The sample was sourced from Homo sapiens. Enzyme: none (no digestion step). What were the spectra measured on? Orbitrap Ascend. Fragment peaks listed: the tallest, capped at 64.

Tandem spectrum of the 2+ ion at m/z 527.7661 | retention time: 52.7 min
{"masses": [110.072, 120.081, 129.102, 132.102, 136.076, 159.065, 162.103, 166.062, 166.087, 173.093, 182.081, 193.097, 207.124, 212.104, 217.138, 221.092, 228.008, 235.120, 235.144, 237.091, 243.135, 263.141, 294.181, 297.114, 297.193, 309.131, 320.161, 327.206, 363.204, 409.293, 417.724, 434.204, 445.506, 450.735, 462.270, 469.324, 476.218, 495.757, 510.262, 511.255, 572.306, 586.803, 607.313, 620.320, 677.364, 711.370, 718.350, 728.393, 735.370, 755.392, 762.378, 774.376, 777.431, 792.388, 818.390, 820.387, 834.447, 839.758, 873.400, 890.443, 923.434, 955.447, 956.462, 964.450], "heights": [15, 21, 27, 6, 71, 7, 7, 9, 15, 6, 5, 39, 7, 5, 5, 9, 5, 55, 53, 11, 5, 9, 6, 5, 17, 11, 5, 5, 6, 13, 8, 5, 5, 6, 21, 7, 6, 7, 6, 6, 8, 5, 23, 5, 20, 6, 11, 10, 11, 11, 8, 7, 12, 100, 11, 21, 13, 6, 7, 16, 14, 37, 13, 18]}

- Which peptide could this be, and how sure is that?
  GYVQSKEMI - very high

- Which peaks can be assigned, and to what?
  y1 = 132.102; Imm-Y = 136.076; a2 = 193.097; b2 = 221.092; y2 = 263.141; b3 = 320.161; y7++ = 417.724; internal SKEM = 476.218; y5 = 607.313; y6-NH3 = 718.350; y6 = 735.370; b7-H2O = 774.376; b7 = 792.388; y7 = 834.447; b8 = 923.434